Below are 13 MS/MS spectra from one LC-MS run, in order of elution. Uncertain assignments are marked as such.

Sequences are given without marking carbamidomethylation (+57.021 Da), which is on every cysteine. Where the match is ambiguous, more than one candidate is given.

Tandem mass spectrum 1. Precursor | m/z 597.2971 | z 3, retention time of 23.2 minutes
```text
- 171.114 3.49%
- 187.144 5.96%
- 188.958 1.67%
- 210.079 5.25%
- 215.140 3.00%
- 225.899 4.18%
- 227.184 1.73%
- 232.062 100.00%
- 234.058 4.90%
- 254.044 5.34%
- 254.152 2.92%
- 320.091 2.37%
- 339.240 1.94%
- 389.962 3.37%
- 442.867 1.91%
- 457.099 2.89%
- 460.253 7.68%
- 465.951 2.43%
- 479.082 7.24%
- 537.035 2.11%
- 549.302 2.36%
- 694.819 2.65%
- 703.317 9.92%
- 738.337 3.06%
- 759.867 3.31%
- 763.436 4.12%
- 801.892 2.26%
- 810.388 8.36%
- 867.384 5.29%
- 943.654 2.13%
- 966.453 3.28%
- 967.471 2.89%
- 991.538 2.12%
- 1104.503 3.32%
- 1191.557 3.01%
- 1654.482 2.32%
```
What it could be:
  GITINTSHVEYDSPTR [good, 90%]
Theoretical neutral mass: 1788.8642 Da
Cleavages seen: 7 of 15
Fragment matches:
171.11: b2
254.15: b3-H2O
460.25: y4
694.82: y12-NH3++
703.32: y12++
738.34: y6
759.87: y13++
810.39: y14++
867.38: y7
966.45: y8

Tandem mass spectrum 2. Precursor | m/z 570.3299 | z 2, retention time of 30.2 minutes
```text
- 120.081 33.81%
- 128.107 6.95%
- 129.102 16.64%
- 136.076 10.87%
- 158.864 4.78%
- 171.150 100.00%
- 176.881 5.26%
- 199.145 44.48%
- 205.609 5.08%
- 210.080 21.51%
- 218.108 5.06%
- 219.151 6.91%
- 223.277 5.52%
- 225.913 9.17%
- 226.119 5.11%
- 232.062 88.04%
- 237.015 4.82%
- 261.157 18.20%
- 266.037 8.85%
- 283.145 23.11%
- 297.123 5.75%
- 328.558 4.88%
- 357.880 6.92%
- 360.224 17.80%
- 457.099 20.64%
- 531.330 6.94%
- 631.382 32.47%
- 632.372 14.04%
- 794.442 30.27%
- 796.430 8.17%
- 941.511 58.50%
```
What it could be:
  VVFYTGIVNK [firm, 99%]
Theoretical neutral mass: 1138.6386 Da
Cleavages seen: 5 of 9
Fragment matches:
120.08: imm. F
129.10: y1-H2O
136.08: imm. Y
171.15: a2
199.15: b2
261.16: y2
360.22: y3
631.38: y6
794.44: y7
941.51: y8

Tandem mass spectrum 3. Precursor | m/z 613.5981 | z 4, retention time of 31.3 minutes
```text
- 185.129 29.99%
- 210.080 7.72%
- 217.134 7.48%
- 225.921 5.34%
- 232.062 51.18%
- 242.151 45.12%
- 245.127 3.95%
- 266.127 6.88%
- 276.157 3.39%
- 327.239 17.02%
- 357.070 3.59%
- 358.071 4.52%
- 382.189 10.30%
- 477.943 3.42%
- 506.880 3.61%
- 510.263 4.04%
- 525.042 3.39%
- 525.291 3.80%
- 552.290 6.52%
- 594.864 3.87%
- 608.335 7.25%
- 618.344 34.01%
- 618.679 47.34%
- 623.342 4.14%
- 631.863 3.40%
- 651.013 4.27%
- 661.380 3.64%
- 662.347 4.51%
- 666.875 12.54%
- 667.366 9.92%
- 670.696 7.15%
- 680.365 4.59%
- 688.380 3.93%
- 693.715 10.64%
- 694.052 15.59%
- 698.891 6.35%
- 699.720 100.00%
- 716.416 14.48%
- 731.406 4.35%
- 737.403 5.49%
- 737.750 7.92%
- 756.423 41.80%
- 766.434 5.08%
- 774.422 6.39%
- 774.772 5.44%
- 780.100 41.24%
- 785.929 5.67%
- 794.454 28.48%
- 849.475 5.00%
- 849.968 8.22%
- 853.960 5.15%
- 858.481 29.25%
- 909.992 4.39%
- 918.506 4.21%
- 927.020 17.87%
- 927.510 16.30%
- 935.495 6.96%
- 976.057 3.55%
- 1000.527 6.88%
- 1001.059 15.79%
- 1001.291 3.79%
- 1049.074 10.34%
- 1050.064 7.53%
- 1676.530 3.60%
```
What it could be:
  LAGLPFHQGVVAAVRPHPTLNEK [firm, 99%]
Theoretical neutral mass: 2450.3546 Da
Cleavages seen: 12 of 22
Fragment matches:
185.13: b2
217.13: internal PF-CO
242.15: b3
245.13: internal PF
266.13: internal HQ
276.16: y2
382.19: internal PFH
477.94: y13+++
618.34: y17+++
618.68: y17+++ M+1
666.88: y12++
667.37: y18+++
699.72: y19+++
716.42: y13++
737.40: y20+++
756.42: y21+++
780.10: y22+++
785.93: y15-NH3++
794.45: y15++
849.48: y16-H2O++
849.97: y16-NH3++
858.48: y16++
918.51: y17-NH3++
927.02: y17++
935.50: y8
1049.07: y19++

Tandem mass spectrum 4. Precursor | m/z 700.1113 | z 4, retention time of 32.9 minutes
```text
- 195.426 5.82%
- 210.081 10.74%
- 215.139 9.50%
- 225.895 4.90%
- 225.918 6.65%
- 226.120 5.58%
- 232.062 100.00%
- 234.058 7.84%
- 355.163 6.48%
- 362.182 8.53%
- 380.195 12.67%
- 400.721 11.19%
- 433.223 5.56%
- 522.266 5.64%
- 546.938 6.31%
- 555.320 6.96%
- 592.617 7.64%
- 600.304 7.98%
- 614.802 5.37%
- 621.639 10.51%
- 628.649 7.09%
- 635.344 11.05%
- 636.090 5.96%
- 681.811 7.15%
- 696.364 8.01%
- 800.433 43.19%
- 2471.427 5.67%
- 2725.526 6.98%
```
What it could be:
  EIHAALPNTHLVM(+15.99)HGSSSVPQEWLK [tentative, 60%]
Fragment matches:
215.14: a2
226.12: b4++
355.16: internal PQE
362.18: b3-H2O
380.20: b3
400.72: y6++
433.22: b4-H2O
522.27: b5
600.30: y11-H2O++
800.43: y6

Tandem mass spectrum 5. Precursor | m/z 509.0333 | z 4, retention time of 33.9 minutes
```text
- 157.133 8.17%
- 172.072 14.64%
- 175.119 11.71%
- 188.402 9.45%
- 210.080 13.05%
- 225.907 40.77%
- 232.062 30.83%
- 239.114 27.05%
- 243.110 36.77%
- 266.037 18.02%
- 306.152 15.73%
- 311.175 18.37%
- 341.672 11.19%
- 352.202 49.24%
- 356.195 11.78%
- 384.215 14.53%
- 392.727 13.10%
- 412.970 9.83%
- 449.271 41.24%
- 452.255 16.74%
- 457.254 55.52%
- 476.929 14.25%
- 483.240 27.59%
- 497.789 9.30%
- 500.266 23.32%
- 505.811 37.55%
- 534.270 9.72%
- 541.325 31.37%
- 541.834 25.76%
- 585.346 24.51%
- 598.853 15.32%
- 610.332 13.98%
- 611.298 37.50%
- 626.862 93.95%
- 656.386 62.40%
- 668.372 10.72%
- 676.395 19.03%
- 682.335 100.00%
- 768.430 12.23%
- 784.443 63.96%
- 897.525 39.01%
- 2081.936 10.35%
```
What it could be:
  THLMQAVGNALLQAKPNAR [firm, 99%]
Theoretical neutral mass: 2032.1000 Da
Cleavages seen: 14 of 18
Fragment matches:
172.07: internal GN
175.12: y1
239.11: b2
243.11: internal GNA
306.15: b5++
341.67: b6++
352.20: b3
356.20: internal QAVG
384.22: y7-NH3++
392.73: y7++
449.27: y8++
457.25: y4
483.24: b4
505.81: y9++
541.33: y10++
585.35: y5
611.30: b5
626.86: y12++
656.39: y6
676.40: y13++
682.34: b6
784.44: y7
897.53: y8

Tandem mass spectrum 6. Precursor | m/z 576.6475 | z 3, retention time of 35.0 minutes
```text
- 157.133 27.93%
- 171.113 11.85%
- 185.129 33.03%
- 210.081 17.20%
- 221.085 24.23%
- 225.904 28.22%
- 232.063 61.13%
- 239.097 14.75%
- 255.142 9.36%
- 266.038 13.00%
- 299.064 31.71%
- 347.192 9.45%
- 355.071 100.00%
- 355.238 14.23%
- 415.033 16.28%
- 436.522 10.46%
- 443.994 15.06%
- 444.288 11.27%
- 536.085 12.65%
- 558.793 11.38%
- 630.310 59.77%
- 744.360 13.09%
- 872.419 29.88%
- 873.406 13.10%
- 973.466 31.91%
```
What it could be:
  LAVALSSITGANPADAEK [good, 90%]
Theoretical neutral mass: 1726.9101 Da
Cleavages seen: 7 of 17
Fragment matches:
157.13: a2
185.13: b2
347.19: y3
355.24: b4
630.31: y6
744.36: y7
872.42: y9
973.47: y10

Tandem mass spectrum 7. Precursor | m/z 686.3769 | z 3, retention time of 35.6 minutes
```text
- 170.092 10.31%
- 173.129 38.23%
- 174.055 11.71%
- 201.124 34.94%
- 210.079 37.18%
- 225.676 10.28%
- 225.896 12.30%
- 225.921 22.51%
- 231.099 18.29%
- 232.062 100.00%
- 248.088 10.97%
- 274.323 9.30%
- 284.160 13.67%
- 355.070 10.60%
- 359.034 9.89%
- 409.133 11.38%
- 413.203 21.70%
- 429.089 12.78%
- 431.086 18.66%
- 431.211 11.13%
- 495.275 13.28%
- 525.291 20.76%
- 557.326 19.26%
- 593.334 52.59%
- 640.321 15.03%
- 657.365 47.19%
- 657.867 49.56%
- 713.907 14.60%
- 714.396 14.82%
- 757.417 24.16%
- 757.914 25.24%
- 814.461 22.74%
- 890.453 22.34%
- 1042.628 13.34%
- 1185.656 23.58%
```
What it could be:
  SLTELSIGAPVVHIDHGVGR [firm, 99%]
Theoretical neutral mass: 2056.1065 Da
Cleavages seen: 10 of 19
Fragment matches:
173.13: a2
201.12: b2
231.10: internal TE
284.16: b3-H2O
413.20: b4-H2O
431.21: b4
495.28: y9++
525.29: y5
593.33: y11++
640.32: y6
657.37: y13++
657.87: y13++ M+1
713.91: y14++
757.42: y15++
757.91: b15-H2O++
890.45: y8
1185.66: y11

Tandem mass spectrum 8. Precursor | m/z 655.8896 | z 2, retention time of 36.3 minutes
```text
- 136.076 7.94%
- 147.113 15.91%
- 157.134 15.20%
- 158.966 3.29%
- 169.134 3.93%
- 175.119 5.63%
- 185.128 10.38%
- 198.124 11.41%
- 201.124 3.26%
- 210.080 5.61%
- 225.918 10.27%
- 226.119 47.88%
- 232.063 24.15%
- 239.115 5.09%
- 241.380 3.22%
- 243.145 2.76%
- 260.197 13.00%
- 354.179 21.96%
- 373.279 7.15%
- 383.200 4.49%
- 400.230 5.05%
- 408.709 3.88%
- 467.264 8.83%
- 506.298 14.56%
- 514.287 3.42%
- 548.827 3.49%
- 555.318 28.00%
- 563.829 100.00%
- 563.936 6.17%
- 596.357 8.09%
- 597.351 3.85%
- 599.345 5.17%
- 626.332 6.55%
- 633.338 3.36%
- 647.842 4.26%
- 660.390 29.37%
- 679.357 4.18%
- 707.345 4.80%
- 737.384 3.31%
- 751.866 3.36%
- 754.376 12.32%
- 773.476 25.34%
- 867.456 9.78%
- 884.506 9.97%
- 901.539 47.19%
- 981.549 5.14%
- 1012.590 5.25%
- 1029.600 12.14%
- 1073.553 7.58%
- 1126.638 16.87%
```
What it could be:
  LAPQQISAEILK [firm, 99%]
Theoretical neutral mass: 1309.7606 Da
Cleavages seen: 9 of 11
Fragment matches:
147.11: y1
157.13: a2
185.13: b2
198.12: internal PQ-CO
201.12: internal IS
226.12: internal PQ
260.20: y2
354.18: internal PQQ
373.28: y3
467.26: internal PQQI
506.30: y9-H2O++
555.32: y10-NH3++
563.83: y10++
599.35: y11++
660.39: y6
773.48: y7
884.51: y8-NH3
901.54: y8
1029.60: y9
1126.64: y10

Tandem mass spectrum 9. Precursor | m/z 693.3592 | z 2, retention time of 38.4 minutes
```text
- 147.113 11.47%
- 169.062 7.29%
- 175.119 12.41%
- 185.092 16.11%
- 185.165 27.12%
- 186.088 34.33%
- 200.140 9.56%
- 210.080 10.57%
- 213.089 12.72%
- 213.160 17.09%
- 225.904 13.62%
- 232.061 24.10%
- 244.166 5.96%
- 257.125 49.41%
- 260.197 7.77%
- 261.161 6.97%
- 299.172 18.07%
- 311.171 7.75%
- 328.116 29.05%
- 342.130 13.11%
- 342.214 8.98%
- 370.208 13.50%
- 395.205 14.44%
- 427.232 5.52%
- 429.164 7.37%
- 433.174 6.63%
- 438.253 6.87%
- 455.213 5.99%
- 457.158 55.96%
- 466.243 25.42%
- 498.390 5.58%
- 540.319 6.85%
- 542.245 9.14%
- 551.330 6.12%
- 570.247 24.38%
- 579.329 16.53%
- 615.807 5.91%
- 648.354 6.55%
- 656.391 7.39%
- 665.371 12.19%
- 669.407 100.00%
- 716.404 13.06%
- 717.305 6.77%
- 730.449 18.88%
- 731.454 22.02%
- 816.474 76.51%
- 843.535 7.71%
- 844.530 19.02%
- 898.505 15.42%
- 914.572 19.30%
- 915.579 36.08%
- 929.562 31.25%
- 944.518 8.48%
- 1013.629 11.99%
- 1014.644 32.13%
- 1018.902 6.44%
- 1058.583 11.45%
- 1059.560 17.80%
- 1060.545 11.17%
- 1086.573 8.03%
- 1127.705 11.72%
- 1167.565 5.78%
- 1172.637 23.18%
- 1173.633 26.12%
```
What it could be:
  DPDEIFPGQVLR [firm, 99%]
Theoretical neutral mass: 1384.6987 Da
Cleavages seen: 6 of 11
Fragment matches:
175.12: y1
185.09: a2
213.09: b2
328.12: b3
342.13: internal PDE
429.16: a4
455.21: internal PDEI
457.16: b4
542.25: a5
570.25: b5
669.41: y6
717.31: b6
816.47: y7
929.56: y8
1173.63: y10

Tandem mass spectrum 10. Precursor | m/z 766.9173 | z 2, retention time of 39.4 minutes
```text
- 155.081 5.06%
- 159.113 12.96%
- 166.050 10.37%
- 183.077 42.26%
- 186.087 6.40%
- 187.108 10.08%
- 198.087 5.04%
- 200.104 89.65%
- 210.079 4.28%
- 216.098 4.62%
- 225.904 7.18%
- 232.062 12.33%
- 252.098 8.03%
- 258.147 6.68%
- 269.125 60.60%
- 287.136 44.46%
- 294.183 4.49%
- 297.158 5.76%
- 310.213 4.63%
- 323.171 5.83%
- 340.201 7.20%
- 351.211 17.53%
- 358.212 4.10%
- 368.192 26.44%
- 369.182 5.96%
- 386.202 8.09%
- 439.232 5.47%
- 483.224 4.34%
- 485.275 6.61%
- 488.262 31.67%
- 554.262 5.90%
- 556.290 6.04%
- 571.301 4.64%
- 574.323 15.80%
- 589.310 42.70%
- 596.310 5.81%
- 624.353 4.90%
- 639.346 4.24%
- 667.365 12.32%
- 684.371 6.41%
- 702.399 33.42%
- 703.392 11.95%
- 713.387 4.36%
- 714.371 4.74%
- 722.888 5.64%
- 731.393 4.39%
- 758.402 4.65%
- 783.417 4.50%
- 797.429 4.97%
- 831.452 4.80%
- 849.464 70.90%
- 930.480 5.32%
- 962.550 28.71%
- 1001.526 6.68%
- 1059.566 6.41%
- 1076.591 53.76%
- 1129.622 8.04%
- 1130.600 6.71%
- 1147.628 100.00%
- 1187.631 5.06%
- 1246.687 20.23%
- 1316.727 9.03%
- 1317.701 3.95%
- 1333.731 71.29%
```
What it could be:
  AQSVANLFLTHGFK [firm, 99%]
Theoretical neutral mass: 1531.8147 Da
Cleavages seen: 11 of 13
Fragment matches:
159.11: internal SV-CO
183.08: b2-NH3
186.09: internal AN
187.11: internal SV
198.09: internal QS-H2O
200.10: b2
216.10: internal QS
258.15: internal SVA
269.13: b3-H2O
287.14: b3
294.18: y2
358.21: a4
368.19: b4-H2O
369.18: b4-NH3
386.20: b4
439.23: b5-H2O
488.26: y4
554.26: b6-NH3
571.30: y5-H2O
574.32: y10++
589.31: y5
667.37: y12++
684.37: b7
702.40: y6
722.89: y13-NH3++
731.39: y13++
758.40: p-NH3++
849.46: y7
962.55: y8
1059.57: y9-NH3
1076.59: y9
1129.62: y10-H2O
1130.60: y10-NH3
1147.63: y10
1246.69: y11
1333.73: y12

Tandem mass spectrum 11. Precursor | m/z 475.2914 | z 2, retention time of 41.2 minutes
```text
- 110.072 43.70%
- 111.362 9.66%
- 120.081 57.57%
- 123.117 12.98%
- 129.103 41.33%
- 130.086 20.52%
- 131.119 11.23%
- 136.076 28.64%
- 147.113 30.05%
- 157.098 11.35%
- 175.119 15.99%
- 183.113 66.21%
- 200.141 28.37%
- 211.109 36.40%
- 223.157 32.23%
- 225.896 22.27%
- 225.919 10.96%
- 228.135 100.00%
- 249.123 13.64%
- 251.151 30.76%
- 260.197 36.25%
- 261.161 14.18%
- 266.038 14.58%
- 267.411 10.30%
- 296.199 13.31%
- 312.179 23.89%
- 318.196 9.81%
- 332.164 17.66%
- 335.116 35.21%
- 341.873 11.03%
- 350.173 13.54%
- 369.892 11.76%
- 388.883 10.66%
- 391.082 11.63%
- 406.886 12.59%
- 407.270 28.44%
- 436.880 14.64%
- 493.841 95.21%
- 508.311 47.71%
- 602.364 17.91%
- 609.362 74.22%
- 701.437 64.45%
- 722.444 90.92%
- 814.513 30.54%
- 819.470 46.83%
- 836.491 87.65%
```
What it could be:
  LNLTTFLK [firm, 99%]
Theoretical neutral mass: 948.5644 Da
Cleavages seen: 7 of 7
Fragment matches:
120.08: imm. F
129.10: y1-H2O
130.09: y1-NH3
147.11: y1
200.14: a2
211.11: b2-NH3
228.14: b2
249.12: internal TF
260.20: y2
261.16: internal FL
332.16: internal TTF-H2O
350.17: internal TTF
407.27: y3
508.31: y4
609.36: y5
722.44: y6
819.47: y7-NH3
836.49: y7

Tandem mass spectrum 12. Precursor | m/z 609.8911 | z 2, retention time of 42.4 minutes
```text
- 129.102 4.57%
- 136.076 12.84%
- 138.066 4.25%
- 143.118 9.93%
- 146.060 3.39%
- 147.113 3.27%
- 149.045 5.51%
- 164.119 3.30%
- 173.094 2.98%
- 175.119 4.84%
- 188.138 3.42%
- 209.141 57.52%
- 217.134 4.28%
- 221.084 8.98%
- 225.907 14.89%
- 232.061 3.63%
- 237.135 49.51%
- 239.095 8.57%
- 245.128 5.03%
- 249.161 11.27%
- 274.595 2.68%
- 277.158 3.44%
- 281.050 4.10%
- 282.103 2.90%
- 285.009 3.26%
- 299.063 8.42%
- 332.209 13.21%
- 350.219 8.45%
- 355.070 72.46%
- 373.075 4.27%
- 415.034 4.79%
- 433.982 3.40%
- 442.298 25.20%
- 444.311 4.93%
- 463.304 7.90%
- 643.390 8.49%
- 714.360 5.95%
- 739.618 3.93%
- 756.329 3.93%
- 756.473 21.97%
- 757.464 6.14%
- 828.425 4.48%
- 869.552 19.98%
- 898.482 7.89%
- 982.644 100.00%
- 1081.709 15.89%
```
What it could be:
  HVLLLQLLNR [firm, 99%]
Theoretical neutral mass: 1217.7608 Da
Cleavages seen: 6 of 9
Fragment matches:
175.12: y1
209.14: a2
237.14: b2
332.21: b3-H2O
350.22: b3
463.30: b4
643.39: y5
756.47: y6
869.55: y7
982.64: y8
1081.71: y9

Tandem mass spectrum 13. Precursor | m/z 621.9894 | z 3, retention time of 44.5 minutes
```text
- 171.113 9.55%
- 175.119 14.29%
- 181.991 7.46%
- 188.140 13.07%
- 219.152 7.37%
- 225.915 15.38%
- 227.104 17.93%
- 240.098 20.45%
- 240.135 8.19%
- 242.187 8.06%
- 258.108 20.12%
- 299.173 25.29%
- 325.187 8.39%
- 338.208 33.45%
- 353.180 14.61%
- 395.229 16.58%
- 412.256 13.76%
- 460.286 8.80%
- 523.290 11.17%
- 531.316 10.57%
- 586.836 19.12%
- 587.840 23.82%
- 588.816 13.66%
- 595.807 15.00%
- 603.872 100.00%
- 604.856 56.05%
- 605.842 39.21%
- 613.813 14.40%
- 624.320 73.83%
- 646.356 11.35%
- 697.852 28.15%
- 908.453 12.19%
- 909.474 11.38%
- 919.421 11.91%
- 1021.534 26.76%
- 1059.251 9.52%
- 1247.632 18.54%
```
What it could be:
  EQIVFPEIDFDKIDR [firm, 99%]
Theoretical neutral mass: 1862.9414 Da
Cleavages seen: 7 of 14
Fragment matches:
175.12: y1
240.10: b2-H2O
258.11: b2
353.18: b3-H2O
624.32: y10++
646.36: y5
697.85: y11++
908.45: y7
1021.53: y8
1247.63: y10

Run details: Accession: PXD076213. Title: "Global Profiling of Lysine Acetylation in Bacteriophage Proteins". The study profiles lysine acetylation across the proteome of the Acinetobacter baumannii phage vB_AbaM_DLP3. It compares purified phage particles with phage-infected host cells sampled 15 minutes after infection, and tests several protein solubilisation methods (urea, RapiGest, deoxycholate) to improve coverage. The protease here was trypsin. Instrument: Q Exactive HF (fragmentation by HCD).